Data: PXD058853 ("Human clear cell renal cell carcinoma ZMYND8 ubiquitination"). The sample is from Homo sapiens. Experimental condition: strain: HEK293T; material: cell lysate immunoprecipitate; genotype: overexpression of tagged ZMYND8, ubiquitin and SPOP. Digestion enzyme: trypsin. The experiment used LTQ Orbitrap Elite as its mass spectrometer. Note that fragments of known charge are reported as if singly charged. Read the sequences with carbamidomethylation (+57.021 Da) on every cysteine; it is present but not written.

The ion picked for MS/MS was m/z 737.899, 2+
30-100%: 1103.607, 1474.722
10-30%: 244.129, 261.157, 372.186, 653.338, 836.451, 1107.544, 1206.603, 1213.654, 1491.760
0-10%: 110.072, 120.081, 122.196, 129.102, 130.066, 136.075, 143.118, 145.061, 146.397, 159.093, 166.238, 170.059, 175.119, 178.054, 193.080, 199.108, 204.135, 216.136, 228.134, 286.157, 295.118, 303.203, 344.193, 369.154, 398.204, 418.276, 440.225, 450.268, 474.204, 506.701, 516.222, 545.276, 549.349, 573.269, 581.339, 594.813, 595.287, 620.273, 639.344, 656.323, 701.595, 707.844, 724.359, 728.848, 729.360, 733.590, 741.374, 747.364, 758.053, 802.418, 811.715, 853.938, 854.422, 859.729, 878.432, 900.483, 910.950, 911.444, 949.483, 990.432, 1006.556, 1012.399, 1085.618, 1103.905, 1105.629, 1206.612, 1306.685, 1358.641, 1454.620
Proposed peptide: SGVQPGIGTEVFVGK
Estimated confidence: very strong, 99%
Modifications: none
Elemental formula: C66H107N17O21
Explained intensity: 37%
Cleavages seen: 8 of 14
Species: Homo sapiens
Observed mass: 1473.783 Da
Cleavage: one end was not made by the enzyme
Fragment annotation:
ion	m/z
imm. F	120.08
y1-H2O	129.10
b2	145.06
y2	204.14
a3	216.14
GIG internal	228.13
b3	244.13
y3	303.20
a4	344.19
b4	372.19
y4	450.27
b7	639.34
y8	836.45
y10	1006.56
y11	1103.61
y12-H2O	1213.65